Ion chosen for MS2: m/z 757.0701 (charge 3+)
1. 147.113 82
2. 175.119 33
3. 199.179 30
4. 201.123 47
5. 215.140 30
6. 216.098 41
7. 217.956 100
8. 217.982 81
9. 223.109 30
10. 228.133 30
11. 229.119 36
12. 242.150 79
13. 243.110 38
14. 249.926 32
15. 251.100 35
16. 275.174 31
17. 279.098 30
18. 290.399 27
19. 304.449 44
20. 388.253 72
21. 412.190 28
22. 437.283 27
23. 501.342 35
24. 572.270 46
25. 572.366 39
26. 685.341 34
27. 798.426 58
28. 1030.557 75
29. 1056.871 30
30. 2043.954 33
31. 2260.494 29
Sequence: TNQIDLLQAEISENQAIIQK
Probability correct: 99%
Mods: none
Error: -3.4 ppm
Explained intensity: 38%
Cleavages seen: 10 of 19
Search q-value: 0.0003
Source protein: Golgin subfamily B member 1 (GOLGB1, Q14789)
Measured neutral mass: 2268.188 Da
Stretches of unproven order: T1-N2, Q3-D5, Q8-I11, S12-Q15
Peak labels: 147.11 [y1]; 216.10 [b2]; 275.17 [y2]; 388.25 [y3]; 501.34 [y4]; 572.27 [b5]; 572.37 [y5]; 685.34 [b6]; 798.43 [b7]; 1030.56 [y9]

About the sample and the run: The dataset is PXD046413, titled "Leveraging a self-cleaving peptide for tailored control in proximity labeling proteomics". The biological material was derived from Homo sapiens. Experimental condition: material: cells; extract: streptavidin pull-down of biotinylated proteins. The protein sample was treated with trypsin for digestion. Mass spectrometer used: Q Exactive HF. Charge deconvolution was applied to those fragments whose charge was readable.